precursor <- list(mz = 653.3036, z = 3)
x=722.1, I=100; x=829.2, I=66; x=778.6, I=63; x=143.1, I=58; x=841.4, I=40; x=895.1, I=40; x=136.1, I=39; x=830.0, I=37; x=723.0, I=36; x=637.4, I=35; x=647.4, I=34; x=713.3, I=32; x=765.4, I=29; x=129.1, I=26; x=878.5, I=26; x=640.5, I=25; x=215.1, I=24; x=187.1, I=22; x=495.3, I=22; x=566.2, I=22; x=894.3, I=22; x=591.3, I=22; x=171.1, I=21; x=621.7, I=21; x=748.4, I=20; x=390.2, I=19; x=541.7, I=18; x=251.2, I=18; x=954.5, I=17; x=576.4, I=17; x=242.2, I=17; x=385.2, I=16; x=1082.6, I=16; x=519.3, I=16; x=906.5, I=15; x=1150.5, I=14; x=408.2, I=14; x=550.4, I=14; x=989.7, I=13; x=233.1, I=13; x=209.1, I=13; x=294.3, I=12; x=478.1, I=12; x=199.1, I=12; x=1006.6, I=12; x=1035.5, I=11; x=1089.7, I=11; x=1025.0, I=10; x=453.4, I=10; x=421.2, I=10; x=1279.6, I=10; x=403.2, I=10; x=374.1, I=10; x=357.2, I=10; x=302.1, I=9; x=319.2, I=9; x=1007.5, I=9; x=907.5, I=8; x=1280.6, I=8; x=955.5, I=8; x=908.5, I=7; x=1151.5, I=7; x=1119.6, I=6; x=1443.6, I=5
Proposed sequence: GLMTIYEDEMKQEAGSR
P(correct): 99%
Modifications: none | Formula: C81H132N22O30S2 | Monoisotopic mass: 1956.8921 Da | Precursor error: -1.6 ppm | Explained intensity: 43% | Cleavages seen: 12 of 16 | From protein: Ubiquitin carboxyl-terminal hydrolase 53 (Usp53, P15975) | Location: 636-652 | Organism: Mus musculus | Neutral mass: 1956.889 Da
Peak annotations: 136.1 = immonium Y, 143.1 = a2, 171.1 = b2, 302.1 = b3, 319.2 = y3, 385.2 = b4-H2O, 390.2 = y4, 403.2 = b4, 519.3 = y5, 640.5 = y11++, 647.4 = y6, 722.1 = y12++, 778.6 = y13++, 829.2 = y14++, 894.3 = y15++, 906.5 = y8, 907.5 = y8 isotope, 1035.5 = y9, 1150.5 = y10, 1151.5 = y10 isotope, 1279.6 = y11, 1280.6 = y11 isotope

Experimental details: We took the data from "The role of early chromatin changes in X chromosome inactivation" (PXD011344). Taxonomy: Mus musculus. Conditions of this sample: strain: TX1072 female embryonic stem cell line or derived clone; material: embryonic stem cell nuclear extract; extract: anti-FLAG immunoprecipitation, on-bead digest. Cleaved with trypsin. The spectra come from Orbitrap Fusion, and fragmentation was by HCD. Fragments were measured at unit resolution, so match them within 0.5 m/z.